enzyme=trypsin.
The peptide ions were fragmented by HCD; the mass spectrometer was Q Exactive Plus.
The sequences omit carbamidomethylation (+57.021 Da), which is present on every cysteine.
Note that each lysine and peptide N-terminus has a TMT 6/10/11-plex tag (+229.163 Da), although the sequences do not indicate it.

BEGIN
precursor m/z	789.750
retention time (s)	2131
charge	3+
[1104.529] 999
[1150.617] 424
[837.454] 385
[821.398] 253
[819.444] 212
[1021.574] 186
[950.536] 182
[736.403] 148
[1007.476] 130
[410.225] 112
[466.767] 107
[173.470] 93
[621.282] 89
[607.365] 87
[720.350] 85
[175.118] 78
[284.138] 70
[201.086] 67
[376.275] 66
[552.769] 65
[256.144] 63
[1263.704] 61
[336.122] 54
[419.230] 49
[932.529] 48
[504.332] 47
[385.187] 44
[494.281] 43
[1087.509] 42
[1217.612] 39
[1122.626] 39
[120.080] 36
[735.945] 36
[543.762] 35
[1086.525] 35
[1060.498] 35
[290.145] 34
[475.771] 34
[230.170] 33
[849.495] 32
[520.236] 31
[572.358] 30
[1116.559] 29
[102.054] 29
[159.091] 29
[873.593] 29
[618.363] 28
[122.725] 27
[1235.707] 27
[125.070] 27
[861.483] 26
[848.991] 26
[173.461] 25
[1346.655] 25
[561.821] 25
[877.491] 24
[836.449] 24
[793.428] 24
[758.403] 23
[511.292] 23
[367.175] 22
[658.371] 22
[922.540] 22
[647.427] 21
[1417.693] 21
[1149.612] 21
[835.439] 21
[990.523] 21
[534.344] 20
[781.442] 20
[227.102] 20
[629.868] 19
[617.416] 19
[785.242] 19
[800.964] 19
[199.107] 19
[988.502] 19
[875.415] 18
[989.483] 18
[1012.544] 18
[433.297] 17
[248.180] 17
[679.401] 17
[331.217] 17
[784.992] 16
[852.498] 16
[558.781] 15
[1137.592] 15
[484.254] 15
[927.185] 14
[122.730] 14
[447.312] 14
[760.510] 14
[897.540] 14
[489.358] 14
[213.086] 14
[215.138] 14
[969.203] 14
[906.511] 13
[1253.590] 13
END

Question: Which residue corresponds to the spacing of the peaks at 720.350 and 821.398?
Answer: Gap: 101.048 | Match: threonine (T) | Residue mass: 101.048

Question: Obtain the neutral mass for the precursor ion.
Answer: It is 2366.228 Da, since (m/z − 1.00728) × 3 gives that value.

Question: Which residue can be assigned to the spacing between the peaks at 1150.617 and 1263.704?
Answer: For a gap of 113.087, the match is leucine or isoleucine (L/I), with residue mass 113.084.

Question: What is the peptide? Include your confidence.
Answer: TYLETLAEIPWTVTTEDR (prob. 90%)

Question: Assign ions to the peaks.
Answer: 102.054 = immonium E; 159.091 = immonium W; 175.118 = y1; 201.086 = int AE; 215.138 = int TL; 230.170 = intact tag; 256.144 = int PW-CO; 284.138 = int PW; 290.145 = y2; 331.217 = b1; 367.175 = int PWT-H2O; 385.187 = int PWT; 484.254 = int PWTV; 494.281 = b2; 520.236 = y4; 543.762 = y9-H2O²⁺; 552.769 = y9²⁺; 607.365 = b3; 621.282 = y5; 720.350 = y6; 736.403 = b4; 819.444 = b5-H2O; 821.398 = y7; 837.454 = b5; 922.540 = a6; 932.529 = b6-H2O; 950.536 = b6; 1007.476 = y8; 1021.574 = b7; 1086.525 = y9-H2O; 1087.509 = y9-NH3; 1104.529 = y9; 1122.626 = a8; 1150.617 = b8; 1217.612 = y10; 1235.707 = a9; 1263.704 = b9; 1346.655 = y11; 1417.693 = y12

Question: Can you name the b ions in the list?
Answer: b1, b2, b3, b4, b5, b6, b7, b8 and b9.

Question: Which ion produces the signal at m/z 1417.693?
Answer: At m/z 1417.693: y12, corresponding to the last 12 residues (AEIPWTVTTEDR), charge 1+.

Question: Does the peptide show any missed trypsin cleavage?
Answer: Zero.